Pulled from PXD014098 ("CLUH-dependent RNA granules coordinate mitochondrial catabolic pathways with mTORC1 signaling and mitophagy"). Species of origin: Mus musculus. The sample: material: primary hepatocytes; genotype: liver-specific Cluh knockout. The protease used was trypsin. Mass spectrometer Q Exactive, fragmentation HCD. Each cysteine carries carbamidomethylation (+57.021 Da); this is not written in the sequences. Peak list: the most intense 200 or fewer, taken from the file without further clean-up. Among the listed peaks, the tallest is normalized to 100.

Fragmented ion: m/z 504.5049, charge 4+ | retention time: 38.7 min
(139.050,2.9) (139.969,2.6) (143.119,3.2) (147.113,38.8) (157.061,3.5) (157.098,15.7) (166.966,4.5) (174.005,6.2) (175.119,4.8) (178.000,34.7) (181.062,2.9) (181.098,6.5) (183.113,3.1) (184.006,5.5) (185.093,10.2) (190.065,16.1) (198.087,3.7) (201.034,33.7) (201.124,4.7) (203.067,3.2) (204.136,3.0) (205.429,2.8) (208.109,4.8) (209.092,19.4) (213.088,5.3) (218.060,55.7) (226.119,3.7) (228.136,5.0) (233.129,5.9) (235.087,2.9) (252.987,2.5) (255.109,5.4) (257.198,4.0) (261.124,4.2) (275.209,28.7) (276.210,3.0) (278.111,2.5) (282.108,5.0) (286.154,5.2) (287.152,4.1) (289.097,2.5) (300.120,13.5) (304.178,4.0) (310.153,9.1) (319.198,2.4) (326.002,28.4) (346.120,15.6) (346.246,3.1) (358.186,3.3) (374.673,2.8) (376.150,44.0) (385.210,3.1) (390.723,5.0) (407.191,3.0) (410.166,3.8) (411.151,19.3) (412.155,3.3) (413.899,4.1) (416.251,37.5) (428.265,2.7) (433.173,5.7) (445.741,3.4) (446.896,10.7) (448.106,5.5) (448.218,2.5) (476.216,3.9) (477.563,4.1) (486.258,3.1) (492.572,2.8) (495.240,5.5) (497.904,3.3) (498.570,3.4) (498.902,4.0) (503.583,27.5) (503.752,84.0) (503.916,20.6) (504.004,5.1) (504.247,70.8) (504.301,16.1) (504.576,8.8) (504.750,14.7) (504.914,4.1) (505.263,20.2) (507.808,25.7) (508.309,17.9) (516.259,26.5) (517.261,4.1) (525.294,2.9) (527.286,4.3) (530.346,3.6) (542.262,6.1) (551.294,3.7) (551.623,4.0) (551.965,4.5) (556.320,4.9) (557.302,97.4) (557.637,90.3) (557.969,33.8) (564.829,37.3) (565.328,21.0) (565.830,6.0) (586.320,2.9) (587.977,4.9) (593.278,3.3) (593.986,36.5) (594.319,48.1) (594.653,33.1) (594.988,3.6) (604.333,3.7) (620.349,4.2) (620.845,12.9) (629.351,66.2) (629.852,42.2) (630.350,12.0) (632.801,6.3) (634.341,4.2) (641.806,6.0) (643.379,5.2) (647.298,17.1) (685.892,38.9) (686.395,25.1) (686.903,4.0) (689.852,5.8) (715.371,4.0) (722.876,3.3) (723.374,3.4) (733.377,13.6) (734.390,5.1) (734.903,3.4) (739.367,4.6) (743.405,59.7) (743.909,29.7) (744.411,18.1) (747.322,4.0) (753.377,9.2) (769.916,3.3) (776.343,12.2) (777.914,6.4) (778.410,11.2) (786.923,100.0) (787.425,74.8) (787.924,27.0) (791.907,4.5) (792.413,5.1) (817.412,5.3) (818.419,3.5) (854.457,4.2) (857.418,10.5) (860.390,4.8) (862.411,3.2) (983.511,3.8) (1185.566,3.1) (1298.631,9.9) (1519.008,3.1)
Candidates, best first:
1) GCQPSDIENPRGSQTIKK: high
Modifications: only the fixed ones; Calculated mass: 2013.9902 Da; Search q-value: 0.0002; Species: Mus musculus; Neutral mass: 2013.990 Da; Order not shown by the fragments: G1-C2, P10-I16
Fragment assignments: 147.113 y1 +K, 275.209 y2 +K, 507.808 y9++, 564.829 y10++ +N, 629.351 y11++ +E, 685.892 y12++ +I, 743.405 y13++ +D, 786.923 y14++ +S, 557.302 y15+++ +P, 218.060 b2 +GC, 346.120 b3 +Q, 257.198 y2-H2O, 556.320 y10-NH3++, 620.349 y11-H2O++, 777.914 y14-H2O++, 778.410 y14-NH3++, 190.065 a2, 157.098 internal PS-CO, 185.093 internal PS, 203.067 internal SD, 226.119 internal QP, 282.108 internal PSD-H2O, 289.097 internal CQ, 300.120 internal PSD, 276.210 y2 isotope, 508.309 y9++ isotope, 557.637 y15+++ isotope, 557.969 y15+++ 2nd isotope, 565.328 y10++ isotope, 565.830 y10++ 2nd isotope, 629.852 y11++ isotope, 630.350 y11++ 2nd isotope, 686.395 y12++ isotope, 686.903 y12++ 2nd isotope, 743.909 y13++ isotope, 744.411 y13++ 2nd isotope, 787.425 y14++ isotope, 787.924 y14++ 2nd isotope